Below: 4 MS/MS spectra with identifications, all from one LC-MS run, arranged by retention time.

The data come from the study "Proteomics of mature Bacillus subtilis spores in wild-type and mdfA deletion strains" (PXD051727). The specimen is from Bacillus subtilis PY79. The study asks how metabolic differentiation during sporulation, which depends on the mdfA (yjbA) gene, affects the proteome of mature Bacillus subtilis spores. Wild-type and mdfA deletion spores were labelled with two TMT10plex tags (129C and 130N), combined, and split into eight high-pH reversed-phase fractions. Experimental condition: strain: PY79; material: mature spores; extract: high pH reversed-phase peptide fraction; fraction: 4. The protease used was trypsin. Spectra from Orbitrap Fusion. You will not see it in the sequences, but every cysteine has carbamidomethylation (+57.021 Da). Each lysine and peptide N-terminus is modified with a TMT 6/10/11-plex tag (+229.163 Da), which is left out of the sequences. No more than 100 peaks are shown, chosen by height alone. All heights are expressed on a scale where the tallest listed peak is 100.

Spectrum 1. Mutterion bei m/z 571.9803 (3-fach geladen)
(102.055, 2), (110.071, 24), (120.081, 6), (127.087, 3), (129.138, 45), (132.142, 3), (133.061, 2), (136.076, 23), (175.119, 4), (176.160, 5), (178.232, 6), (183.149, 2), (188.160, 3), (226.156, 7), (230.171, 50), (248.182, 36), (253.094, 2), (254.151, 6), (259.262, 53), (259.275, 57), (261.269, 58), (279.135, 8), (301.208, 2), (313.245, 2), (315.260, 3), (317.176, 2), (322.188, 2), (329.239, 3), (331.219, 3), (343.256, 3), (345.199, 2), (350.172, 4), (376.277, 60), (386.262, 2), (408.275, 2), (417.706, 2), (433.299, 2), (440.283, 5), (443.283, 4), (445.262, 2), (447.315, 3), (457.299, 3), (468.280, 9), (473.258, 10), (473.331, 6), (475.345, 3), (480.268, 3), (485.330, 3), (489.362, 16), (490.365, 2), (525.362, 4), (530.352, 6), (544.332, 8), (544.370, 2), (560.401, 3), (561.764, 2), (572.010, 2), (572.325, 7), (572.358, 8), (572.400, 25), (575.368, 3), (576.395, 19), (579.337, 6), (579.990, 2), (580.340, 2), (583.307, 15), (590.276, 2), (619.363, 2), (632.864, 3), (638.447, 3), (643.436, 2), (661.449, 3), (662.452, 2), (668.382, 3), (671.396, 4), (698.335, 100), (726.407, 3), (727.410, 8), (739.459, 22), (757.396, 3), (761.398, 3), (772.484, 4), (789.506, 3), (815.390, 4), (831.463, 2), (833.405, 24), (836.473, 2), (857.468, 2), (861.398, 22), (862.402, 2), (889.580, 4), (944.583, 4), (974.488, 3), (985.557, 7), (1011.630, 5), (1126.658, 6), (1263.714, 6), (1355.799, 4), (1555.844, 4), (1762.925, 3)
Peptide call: THDDYIYSLK isolated at M+1
Est. probability: 99%
Intensity explained: 46%
Peak identities: y1 at 376.277; y2 at 489.362; y3 at 576.395; y4 at 739.459; b1 at 331.219; b2 at 468.280; b3 at 583.307; b4 at 698.335; b5 at 861.398; b6 at 974.488; a2 at 440.283; a5 at 833.405; Imm-H at 110.071; Imm-Y at 136.076; whole tag at 230.171; reporter ion at 129.138; y2 iso1 at 490.365; b5 iso1 at 862.402

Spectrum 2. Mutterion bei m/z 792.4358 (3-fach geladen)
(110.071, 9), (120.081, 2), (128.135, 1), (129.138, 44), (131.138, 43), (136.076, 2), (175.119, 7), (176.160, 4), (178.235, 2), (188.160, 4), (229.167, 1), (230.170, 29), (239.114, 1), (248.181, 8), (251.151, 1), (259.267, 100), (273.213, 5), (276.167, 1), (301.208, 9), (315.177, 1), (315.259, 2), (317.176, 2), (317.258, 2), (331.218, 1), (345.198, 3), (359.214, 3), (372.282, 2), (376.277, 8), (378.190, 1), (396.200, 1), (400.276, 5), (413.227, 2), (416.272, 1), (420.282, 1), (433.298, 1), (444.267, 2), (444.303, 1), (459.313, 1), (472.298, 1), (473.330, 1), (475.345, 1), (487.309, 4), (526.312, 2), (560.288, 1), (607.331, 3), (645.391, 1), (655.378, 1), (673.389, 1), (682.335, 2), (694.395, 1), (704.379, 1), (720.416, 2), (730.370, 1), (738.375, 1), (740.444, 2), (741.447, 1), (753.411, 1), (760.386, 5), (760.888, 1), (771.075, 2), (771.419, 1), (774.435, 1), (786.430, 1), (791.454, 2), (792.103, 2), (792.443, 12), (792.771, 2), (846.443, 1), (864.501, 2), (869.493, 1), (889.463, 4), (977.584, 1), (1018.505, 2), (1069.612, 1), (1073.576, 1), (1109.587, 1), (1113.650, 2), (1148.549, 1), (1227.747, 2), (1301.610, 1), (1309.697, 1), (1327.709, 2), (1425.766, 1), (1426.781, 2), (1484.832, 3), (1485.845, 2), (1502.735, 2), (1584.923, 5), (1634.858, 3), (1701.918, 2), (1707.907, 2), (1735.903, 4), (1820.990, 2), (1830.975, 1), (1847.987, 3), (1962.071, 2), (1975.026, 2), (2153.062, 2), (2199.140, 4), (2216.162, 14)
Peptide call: AVSWTDEEKETLLHTR isolated at M+2
Est. probability: 99%
Intensity explained: 42%
Peak identities: y1 at 175.119; y2 at 276.167; y3 at 413.227; y4 at 526.312; y6 at 740.444; y7 at 869.493; y10 at 1484.832; b1 at 301.208; b2 at 400.276; b3 at 487.309; b4 at 673.389; b5 at 774.435; b6 at 889.463; b7 at 1018.505; b12 at 1847.987; y3-NH3 at 396.200; b4-H2O at 655.378; a1 at 273.213; a2 at 372.282; a3 at 459.313; a4 at 645.391; Imm-H at 110.071; whole tag at 230.170; reporter ion at 128.135; reporter ion at 129.138; reporter ion at 131.138; y6 iso1 at 741.447; y10 iso1 at 1485.845

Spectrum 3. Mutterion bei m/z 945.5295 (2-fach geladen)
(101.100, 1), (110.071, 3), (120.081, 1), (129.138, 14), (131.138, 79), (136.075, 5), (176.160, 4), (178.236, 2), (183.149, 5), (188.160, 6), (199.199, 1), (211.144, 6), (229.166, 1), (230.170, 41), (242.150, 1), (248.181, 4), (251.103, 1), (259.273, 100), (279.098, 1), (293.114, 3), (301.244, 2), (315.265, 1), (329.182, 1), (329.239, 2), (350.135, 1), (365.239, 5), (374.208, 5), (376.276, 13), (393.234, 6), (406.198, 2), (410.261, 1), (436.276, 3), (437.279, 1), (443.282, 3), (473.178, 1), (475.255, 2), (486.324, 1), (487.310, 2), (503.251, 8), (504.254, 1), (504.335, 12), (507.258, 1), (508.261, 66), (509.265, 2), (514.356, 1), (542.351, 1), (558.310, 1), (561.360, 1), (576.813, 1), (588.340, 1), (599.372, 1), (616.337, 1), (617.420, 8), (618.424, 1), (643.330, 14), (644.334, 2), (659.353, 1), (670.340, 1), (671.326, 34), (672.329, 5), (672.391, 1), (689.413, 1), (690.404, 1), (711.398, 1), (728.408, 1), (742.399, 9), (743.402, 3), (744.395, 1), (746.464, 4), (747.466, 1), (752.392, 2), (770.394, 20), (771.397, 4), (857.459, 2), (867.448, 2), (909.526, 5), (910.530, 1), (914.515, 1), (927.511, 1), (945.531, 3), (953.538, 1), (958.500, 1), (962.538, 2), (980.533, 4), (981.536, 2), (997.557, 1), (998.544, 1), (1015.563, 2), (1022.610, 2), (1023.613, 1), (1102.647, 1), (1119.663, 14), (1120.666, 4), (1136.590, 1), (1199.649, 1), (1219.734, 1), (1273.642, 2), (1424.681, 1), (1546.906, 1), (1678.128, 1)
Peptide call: YDYVPLYEIQK isolated at M+1
Est. probability: 99%
Intensity explained: 70%
Peak identities: y1 at 376.276; y2 at 504.335; y3 at 617.420; y4 at 746.464; y5 at 909.526; y6 at 1022.610; y7 at 1119.663; b1 at 393.234; b2 at 508.261; b3 at 671.326; b4 at 770.394; b5 at 867.448; b6 at 980.533; y2-H2O at 486.324; y2-NH3 at 487.310; a1 at 365.239; a3 at 643.330; a4 at 742.399; internal PL-CO at 183.149; internal PL at 211.144; internal IQ at 242.150; internal DY-CO at 251.103; internal DY at 279.098; internal YE at 293.114; internal PLY at 374.208; internal LYE at 406.198; internal PLYE at 503.251; internal PLYEI at 616.337; internal PLYEIQ at 744.395; Imm-Y at 136.075; whole tag at 230.170; reporter ion at 129.138; reporter ion at 131.138; internal PLYE iso1 at 504.254; b2 iso1 at 509.265; y3 iso1 at 618.424; a3 iso1 at 644.334; b3 iso1 at 672.329; a4 iso1 at 743.402; y4 iso1 at 747.466; b4 iso1 at 771.397; y5 iso1 at 910.530; b6 iso1 at 981.536; y6 iso1 at 1023.613; y7 iso1 at 1120.666

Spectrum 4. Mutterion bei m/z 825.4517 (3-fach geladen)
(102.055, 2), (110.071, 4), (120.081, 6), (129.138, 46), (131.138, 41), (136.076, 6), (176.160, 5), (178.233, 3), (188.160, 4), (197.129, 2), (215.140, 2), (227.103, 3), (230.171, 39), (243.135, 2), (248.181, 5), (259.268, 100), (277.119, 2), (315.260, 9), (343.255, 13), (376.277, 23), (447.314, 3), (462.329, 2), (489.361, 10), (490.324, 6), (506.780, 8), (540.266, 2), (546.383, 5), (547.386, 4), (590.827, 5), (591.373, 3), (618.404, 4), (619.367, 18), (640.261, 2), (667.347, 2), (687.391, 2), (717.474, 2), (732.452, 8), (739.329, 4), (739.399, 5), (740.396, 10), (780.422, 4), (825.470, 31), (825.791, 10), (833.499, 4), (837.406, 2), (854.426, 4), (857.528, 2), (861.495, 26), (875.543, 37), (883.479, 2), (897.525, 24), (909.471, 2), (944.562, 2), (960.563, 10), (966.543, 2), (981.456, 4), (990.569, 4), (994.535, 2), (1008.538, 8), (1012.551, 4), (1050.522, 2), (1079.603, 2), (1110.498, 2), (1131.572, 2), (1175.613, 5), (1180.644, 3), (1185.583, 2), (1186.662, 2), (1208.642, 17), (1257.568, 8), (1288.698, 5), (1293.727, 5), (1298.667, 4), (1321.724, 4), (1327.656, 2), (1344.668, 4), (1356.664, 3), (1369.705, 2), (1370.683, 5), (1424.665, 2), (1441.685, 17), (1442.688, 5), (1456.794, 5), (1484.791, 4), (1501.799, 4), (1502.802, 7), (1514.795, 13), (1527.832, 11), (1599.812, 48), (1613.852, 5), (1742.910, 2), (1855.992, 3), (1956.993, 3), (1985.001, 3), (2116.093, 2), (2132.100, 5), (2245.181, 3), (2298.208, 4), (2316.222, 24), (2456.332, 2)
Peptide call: LFEIEVPEIYDGTVELK + a sodium ion in place of a proton (+21.982 Da) (site open)
Est. probability: 90%
Peak identities: y1 at 376.277; y2 at 489.361; y3 at 618.404; y4 at 717.474; y6 at 875.543; y7 at 1012.551; y7++ at 506.780; y8 at 1175.613; y9 at 1288.698; y11 at 1514.795; y12 at 1613.852; y13 at 1742.910; y14 at 1855.992; y16 at 2132.100; b1 at 343.255; b2 at 490.324; b3 at 619.367; b4 at 732.452; b5 at 861.495; b6 at 960.563; b8 at 1186.662; b11 at 1599.812; y6-H2O at 857.528; y7-H2O at 994.535; a1 at 315.260; a2 at 462.329; a3 at 591.373; a5 at 833.499; internal PEIYD(+21.98) at 640.261; Imm-E at 102.055; Imm-F at 120.081; Imm-Y at 136.076; whole tag at 230.171; reporter ion at 129.138; reporter ion at 131.138